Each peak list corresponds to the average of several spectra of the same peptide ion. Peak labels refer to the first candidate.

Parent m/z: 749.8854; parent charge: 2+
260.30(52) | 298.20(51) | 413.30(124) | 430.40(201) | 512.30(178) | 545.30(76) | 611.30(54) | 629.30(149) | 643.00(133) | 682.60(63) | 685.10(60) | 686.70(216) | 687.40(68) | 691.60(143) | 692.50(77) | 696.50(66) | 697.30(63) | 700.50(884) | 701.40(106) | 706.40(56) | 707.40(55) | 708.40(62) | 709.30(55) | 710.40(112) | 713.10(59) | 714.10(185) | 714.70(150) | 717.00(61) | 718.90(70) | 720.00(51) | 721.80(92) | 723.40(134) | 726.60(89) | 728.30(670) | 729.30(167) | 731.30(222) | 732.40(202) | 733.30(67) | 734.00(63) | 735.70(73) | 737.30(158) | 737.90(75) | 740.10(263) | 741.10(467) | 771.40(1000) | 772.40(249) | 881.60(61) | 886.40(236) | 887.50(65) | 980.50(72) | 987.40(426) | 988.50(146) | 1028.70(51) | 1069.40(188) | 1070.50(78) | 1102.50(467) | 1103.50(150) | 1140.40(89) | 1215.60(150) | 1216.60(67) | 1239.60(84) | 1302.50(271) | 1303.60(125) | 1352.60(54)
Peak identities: y2 +LK at 260.30, y4 +AV at 430.40, y5 +D at 545.30, y7 +PE at 771.40, y8 +D at 886.40, y9 +T at 987.40, y10 +D at 1102.50, y11 +L at 1215.60, y12 +S at 1302.50, y13(2+) +P at 700.50, b5 at 512.30, b7 +TD at 728.30, b10 +PED at 1069.40, b11 +A at 1140.40, b12 +V at 1239.60, b13 +L at 1352.60, y4-NH3 at 413.30, y12-H2O(2+) at 643.00, b7-H2O at 710.40, prec-H2O(2+) at 741.10, b7 M+1 at 729.30, y7 M+1 at 772.40, y8 M+1 at 887.50, y9 M+1 at 988.50, b10 M+1 at 1070.50, y10 M+1 at 1103.50, y11 M+1 at 1216.60, y12 M+1 at 1303.60
Ranked matches:
  VPSLDTDPEDAVLK (confident, 99%)
Monoisotopic mass: 1497.7563 Da | Matched intensity: 66% | Bonds covered: 12 of 13 | Protein match: Actin cytoskeleton-regulatory complex protein end3 (end3, Q9USZ7) | Species: Schizosaccharomyces pombe | Residues the ladder does not order: P8-E9

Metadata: The sample derives from Schizosaccharomyces pombe. Method used for fragmentation: CID. Expect fragment mass errors of up to 0.5 m/z.